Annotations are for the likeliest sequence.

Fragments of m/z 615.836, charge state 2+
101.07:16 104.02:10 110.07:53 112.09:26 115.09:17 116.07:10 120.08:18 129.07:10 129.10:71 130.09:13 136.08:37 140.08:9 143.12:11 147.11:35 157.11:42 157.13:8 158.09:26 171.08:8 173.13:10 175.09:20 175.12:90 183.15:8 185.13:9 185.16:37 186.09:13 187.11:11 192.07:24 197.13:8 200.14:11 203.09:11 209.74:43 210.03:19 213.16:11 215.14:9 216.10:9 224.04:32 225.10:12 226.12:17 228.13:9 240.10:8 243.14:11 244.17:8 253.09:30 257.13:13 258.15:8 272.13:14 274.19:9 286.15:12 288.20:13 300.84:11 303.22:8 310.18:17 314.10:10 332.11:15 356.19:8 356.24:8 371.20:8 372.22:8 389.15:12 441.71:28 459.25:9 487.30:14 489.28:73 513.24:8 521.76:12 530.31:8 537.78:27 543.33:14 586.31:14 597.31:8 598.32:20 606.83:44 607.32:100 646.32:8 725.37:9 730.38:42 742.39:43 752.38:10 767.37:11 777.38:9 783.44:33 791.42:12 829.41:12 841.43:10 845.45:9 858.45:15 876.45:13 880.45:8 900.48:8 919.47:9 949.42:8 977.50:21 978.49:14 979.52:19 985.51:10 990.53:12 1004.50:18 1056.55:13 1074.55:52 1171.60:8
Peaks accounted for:
175.12  y1 +R
489.28  y5
767.37  y7 +YD
880.45  y8 +L
977.50  y9 +P
1074.55  y10 +P
537.78  y10(2+)
742.39  b6
829.41  b7 +S
985.51  b9 +VG
1056.55  b10 +A
157.11  y1-H2O
158.09  y1-NH3
286.15  y3-NH3
725.37  b6-NH3
606.83  prec-H2O(2+)
607.32  prec-NH3(2+)
228.13  int(VGA)
112.09  Imm-R-NH3
136.08  Imm-Y
Leading candidate: RPPLYDSVGAR - 99%
Mods: none | Chemical formula: C54H87N17O16 | Calculated monoisotopic mass: 1229.6517 Da | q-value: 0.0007 | Order not shown by the fragments: Y5-D6, V8-G9

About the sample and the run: The peptides come from proteins digested with trypsin. Tandem mass spectra were obtained on Q Exactive HF.